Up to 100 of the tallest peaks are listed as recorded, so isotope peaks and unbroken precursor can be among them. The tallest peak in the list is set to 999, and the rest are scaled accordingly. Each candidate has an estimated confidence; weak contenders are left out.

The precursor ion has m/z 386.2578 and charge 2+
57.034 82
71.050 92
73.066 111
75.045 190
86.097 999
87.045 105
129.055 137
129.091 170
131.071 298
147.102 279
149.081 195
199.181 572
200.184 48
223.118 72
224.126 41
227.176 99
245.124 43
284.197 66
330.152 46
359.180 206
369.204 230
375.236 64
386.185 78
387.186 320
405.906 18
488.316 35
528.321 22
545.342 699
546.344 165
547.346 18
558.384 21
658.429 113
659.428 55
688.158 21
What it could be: {"LLGLISR": "95%"}
PTMs: none; Elemental formula: C35H66N10O9; Calculated mass: 770.5014 Da; Taxon: Plasmodium falciparum; Observed mass: 770.501 Da; Residues the ladder does not order: I5-R7
Fragment annotation: [(86.097, "immonium L/I"), (199.181, "a(2)"), (200.184, "a(2) isotope"), (227.176, "b(2)"), (245.124, "y(2)-17"), (284.197, "b(3)"), (375.236, "y(3)"), (488.316, "y(4)"), (528.321, "y(5)-17"), (545.342, "y(5)"), (546.344, "y(5) isotope"), (547.346, "y(5) 2nd isotope"), (658.429, "y(6)"), (659.428, "y(6) isotope")]

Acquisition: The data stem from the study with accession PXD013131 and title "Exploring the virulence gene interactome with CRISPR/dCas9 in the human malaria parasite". Taxon: Plasmodium falciparum 3D7. The sample: strain: 3D7. Cleavage enzyme: trypsin. Acquired on Q Exactive HF-X with HCD.